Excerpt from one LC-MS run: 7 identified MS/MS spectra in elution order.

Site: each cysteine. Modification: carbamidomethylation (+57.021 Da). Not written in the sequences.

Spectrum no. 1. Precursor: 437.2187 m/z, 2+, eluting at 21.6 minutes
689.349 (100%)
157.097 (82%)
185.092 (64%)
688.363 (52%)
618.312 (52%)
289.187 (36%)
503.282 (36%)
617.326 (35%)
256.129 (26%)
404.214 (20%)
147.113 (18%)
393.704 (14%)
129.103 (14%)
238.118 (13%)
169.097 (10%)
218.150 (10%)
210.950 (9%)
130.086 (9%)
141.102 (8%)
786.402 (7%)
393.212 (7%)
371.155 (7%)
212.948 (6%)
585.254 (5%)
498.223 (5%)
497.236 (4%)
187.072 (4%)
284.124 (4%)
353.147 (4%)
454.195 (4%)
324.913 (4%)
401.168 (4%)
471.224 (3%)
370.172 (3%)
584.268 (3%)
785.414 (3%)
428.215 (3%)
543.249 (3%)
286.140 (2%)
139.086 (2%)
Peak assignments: y1 at 147.11, y2 at 218.15, y3 at 289.19, y4 at 404.21, y5 at 503.28, y6 at 618.31, y7 at 689.35, y8 at 786.40, y8^2 at 393.70, b2 at 185.09, b3 at 256.13, b4 at 371.16, b6 at 585.25, y1-18 at 129.10, y1-17 at 130.09, b3-18 at 238.12, b4-18 at 353.15, a2 at 157.10, prec-18^2 at 428.22, int PA-28 at 141.10, int PA at 169.10, int AN(deam) at 187.07, int PAN(deam) at 284.12, int AN(deam)V at 286.14, int AN(deam)VD at 401.17, int PAN(deam)VD at 498.22
Peptide: SPAN(deam)VDAAK
Chance of being right: 0.99
From protein: Ubiquitin-conjugating enzyme E2 G1 (UBE2G1, P62253)
Residues: 135-143
Taxon: Homo sapiens
Observed mass: 872.423 Da

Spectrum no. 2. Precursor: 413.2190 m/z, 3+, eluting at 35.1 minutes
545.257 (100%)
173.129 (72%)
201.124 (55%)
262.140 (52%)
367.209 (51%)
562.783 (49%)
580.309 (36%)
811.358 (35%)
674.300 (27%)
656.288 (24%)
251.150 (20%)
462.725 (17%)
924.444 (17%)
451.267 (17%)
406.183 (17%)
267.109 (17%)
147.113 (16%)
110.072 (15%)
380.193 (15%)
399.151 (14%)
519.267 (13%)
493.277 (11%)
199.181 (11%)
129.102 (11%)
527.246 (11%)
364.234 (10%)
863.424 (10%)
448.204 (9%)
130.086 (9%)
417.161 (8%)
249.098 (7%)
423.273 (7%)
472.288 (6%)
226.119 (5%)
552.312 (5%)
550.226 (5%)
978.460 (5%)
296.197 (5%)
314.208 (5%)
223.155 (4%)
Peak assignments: y1 at 147.11, y2 at 262.14, y4 at 448.20, y5 at 545.26, y6 at 674.30, y7 at 811.36, y7^2 at 406.18, y8 at 924.44, y8^2 at 462.73, y9^2 at 519.27, y10^2 at 562.78, b2 at 201.12, b3 at 314.21, y1-18 at 129.10, y1-17 at 130.09, y5-18 at 527.25, y6-18 at 656.29, b3-18 at 296.20, a2 at 173.13, int LH-28 at 223.16, int HE-18 at 249.10, int LH at 251.15, int HE at 267.11, int ILH at 364.23, int LHE at 380.19, int PGED at 399.15, int SILH at 451.27, int ILHE at 493.28, immonium H at 110.07
Peptide: ISILHEPGEDK
Chance of being right: 0.99
From protein: Ubiquitin-conjugating enzyme E2 G1 (UBE2G1, P62253)
Residues: 91-101
Taxon: Homo sapiens
Observed mass: 1236.635 Da

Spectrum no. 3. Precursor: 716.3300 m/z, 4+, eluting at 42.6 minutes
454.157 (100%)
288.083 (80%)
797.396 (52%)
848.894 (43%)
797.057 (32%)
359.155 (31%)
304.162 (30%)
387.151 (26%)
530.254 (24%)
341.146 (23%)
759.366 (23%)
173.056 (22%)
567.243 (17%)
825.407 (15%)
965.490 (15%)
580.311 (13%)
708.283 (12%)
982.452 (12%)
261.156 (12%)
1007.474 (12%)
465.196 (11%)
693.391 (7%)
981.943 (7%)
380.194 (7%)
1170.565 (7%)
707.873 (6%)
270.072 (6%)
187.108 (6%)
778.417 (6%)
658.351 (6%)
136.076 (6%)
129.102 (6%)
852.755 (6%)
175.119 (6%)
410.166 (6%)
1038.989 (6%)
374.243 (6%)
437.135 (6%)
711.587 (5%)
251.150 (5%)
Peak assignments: y1 at 175.12, y2 at 304.16, y4 at 530.25, y5 at 658.35, y8 at 1007.47, y14^2 at 848.89, y16^2 at 981.94, y19^3 at 759.37, y20^3 at 797.06, int LHE at 380.19, immonium Y at 136.08, y20^3 13C at 797.40, y16^2 13C at 982.45
Peptide: (ac)-GDVCISILHEPGEDKYGYEKPEER
Chance of being right: 0.90
From protein: Ubiquitin-conjugating enzyme E2 G1 (UBE2G1, P62253)
Residues: 87-110
Taxon: Homo sapiens
Observed mass: 2861.291 Da

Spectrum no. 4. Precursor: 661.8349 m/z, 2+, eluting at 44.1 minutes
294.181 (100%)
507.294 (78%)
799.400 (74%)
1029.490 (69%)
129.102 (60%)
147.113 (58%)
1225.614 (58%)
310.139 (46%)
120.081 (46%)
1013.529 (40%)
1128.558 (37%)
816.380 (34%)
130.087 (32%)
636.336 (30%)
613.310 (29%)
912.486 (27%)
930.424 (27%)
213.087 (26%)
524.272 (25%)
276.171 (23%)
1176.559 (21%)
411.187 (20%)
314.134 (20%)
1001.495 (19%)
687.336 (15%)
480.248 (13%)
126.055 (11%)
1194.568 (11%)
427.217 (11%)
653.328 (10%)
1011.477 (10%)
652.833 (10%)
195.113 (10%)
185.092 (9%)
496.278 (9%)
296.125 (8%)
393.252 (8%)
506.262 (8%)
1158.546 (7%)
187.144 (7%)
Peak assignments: y1 at 147.11, y2 at 294.18, y3 at 393.25, y5 at 507.29, y6 at 636.34, y7 at 799.40, y8 at 912.49, y9 at 1013.53, y10 at 1128.56, y11 at 1225.61, y11^2 at 613.31, b2 at 195.11, b3 at 310.14, b4 at 411.19, b5 at 524.27, b6 at 687.34, b7 at 816.38, b9 at 930.42, b10 at 1029.49, b11 at 1176.56, y1-18 at 129.10, y1-17 at 130.09, y2-18 at 276.17, b5-18 at 506.26, b10-18 at 1011.48, b11-18 at 1158.55, a5 at 496.28, a10 at 1001.50, prec-18^2 at 652.83, prec-17^2 at 653.33, int PD-28 at 185.09, int PD at 213.09, int PDT-18 at 296.13, int PDT at 314.13, int PDTL at 427.22, immonium F at 120.08
Peptide: PPDTLYEGGVFK
Chance of being right: 0.99
From protein: Ubiquitin-conjugating enzyme E2 G1 (UBE2G1, P62253)
Residues: 45-56
Taxon: Homo sapiens
Observed mass: 1321.655 Da

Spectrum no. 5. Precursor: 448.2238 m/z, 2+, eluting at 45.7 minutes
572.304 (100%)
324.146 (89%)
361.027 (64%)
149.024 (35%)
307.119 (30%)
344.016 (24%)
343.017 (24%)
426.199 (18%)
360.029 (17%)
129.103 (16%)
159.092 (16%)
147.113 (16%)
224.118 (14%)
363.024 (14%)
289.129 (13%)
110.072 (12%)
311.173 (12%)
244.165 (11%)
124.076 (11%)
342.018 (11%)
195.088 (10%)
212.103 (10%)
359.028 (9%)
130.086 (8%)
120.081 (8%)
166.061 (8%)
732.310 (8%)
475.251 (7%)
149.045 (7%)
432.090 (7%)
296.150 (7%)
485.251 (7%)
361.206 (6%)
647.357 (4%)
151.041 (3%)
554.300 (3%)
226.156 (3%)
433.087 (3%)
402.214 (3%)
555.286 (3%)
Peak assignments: y1 at 147.11, y3 at 361.21, y4 at 475.25, y5 at 572.30, b2 at 324.15, y1-18 at 129.10, y1-17 at 130.09, b6-17 at 732.31, a2 at 296.15, int PN at 212.10, int PNV at 311.17, int PNVD at 426.20, immonium H at 110.07, immonium W at 159.09
Peptide: WHPNVDK
Chance of being right: 0.98
From protein: Ubiquitin-conjugating enzyme E2 G1 (UBE2G1, P62253)
Residues: 79-85
Taxon: Homo sapiens
Observed mass: 894.433 Da

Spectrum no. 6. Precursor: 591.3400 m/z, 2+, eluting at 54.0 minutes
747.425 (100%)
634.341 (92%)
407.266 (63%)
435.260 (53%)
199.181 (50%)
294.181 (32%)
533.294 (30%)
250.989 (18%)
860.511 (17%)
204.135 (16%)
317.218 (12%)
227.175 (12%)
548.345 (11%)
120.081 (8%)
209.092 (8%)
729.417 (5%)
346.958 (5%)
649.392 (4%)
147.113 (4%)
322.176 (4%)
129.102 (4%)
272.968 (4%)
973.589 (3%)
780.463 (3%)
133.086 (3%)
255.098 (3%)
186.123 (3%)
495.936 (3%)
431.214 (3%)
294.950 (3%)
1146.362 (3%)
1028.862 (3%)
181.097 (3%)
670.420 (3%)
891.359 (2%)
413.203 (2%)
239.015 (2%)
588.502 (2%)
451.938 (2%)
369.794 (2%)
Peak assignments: y1 at 147.11, y2 at 204.14, y3 at 317.22, y5 at 533.29, y6 at 634.34, y7 at 747.43, y8 at 860.51, y9 at 973.59, b2 at 209.09, b3 at 322.18, b4 at 435.26, b5 at 548.35, b6 at 649.39, y1-18 at 129.10, y2-18 at 186.12, y7-18 at 729.42, a2 at 181.10, a3 at 294.18, a4 at 407.27, int II-28 at 199.18, int II at 227.18, int LTSE at 431.21
Peptide: (pyro)-QPIILTSELGK
Chance of being right: 0.99
From protein: Interleukin-36 gamma (IL36G, Q9NZH8)
Residues: 147-157
Taxon: Homo sapiens
Observed mass: 1180.665 Da

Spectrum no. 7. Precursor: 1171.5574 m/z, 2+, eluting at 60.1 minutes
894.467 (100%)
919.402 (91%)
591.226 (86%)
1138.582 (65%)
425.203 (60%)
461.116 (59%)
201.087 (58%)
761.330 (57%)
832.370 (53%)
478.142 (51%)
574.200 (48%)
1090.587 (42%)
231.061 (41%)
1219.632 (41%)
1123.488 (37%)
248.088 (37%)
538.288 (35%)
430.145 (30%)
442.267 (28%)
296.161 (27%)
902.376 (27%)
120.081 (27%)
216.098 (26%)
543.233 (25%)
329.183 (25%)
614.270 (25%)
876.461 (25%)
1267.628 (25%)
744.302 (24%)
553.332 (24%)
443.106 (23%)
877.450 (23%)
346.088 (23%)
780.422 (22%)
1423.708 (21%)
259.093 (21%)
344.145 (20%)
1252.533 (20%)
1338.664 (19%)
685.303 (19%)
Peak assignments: y2 at 248.09, y4 at 478.14, y5 at 591.23, y7 at 761.33, y8 at 832.37, y9 at 919.40, y11 at 1123.49, y12 at 1252.53, b3 at 296.16, b4 at 425.20, b5 at 538.29, b7 at 780.42, b8 at 894.47, b10 at 1090.59, b11 at 1219.63, y2-17 at 231.06, y3-17 at 346.09, y4-17 at 461.12, y5-17 at 574.20, y7-17 at 744.30, y9-17 at 902.38, b8-17 at 877.45, int AE at 201.09, int SAG at 216.10, int SAGL at 329.18, int IDD at 344.15, immonium F at 120.08
Peptide: (pyro)-QLAELNKNPVEGFSAGLIDDND
Chance of being right: 0.99
From protein: Ubiquitin-conjugating enzyme E2 G1 (UBE2G1, P62253)
Residues: 13-34
Taxon: Homo sapiens
Observed mass: 2341.100 Da

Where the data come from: The sample under study is from Homo sapiens. Fragmentation was done with HCD.